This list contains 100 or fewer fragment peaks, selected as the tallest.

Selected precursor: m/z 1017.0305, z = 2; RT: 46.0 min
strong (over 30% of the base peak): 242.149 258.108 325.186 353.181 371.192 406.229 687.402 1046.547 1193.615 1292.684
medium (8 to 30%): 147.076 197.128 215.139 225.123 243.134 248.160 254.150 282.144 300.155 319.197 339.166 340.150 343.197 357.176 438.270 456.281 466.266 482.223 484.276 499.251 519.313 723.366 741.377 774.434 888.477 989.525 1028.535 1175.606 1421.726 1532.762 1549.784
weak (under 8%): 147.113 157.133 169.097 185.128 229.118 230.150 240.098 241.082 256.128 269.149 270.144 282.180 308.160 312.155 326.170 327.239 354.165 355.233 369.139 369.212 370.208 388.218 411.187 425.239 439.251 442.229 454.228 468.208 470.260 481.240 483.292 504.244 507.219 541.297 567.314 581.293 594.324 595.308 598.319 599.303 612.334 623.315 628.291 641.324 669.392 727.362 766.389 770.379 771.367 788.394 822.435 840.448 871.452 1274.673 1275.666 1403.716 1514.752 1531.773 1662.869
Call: ELGAIQEVFGTNSPAISATK - firm
Modifications: none; Precursor error: -0.6 ppm; Intensity explained: 82%; Bonds covered: 17 of 19; From protein: 3-oxoacyl-[acyl-carrier-protein] synthase 1 (fabB, B6EIW2); Organism: Aliivibrio salmonicida; Order taken from the database: E1-L2, P14-A15
Fragment annotation:
- y1, 147.113
- internal AI-CO, 157.133
- internal PA, 169.097
- internal AI, 185.128
- a2, 215.139
- b2-H2O, 225.123
- internal EV, 229.118
- y2-H2O, 230.150
- internal QE-H2O, 240.098
- internal IQ, 242.149
- b2, 243.134
- y2, 248.160
- internal SPA, 256.128
- internal QE, 258.108
- b3-H2O, 282.144
- internal PAI, 282.180
- b3, 300.155
- y3, 319.197
- internal QEV-H2O, 339.166
- a4, 343.197
- b4-H2O, 353.181
- internal LGAI, 355.233
- internal QEV, 357.176
- internal SPAI, 369.212
- internal GAIQ, 370.208
- b4, 371.192
- y4-H2O, 388.218
- y4, 406.229
- internal AIQE, 442.229
- a5, 456.281
- b5-H2O, 466.266
- internal IQEV, 470.260
- b5, 484.276
- internal QEVF, 504.244
- y5, 519.313
- internal PAISAT, 541.297
- b6-H2O, 594.324
- b6-NH3, 595.308
- b6, 612.334
- y7-H2O, 669.392
- y7, 687.402
- b7-H2O, 723.366
- b7, 741.377
- y15-H2O++, 766.389
- y8, 774.434
- b8-H2O, 822.435
- b8, 840.448
- y9-NH3, 871.452
- y9, 888.477
- y10, 989.525
- y11-H2O, 1028.535
- y11, 1046.547
- y12-H2O, 1175.606
- y12, 1193.615
- y13-H2O, 1274.673
- y13-NH3, 1275.666
- y13, 1292.684
- y14-H2O, 1403.716
- y14, 1421.726
- b15, 1514.752
- y15-H2O, 1531.773
- y15-NH3, 1532.762
- y15, 1549.784
- y16, 1662.869

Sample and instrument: The sample material stems from Aliivibrio salmonicida LFI1238. Cleaved with trypsin. Fragmentation by HCD; spectra measured on Q Exactive.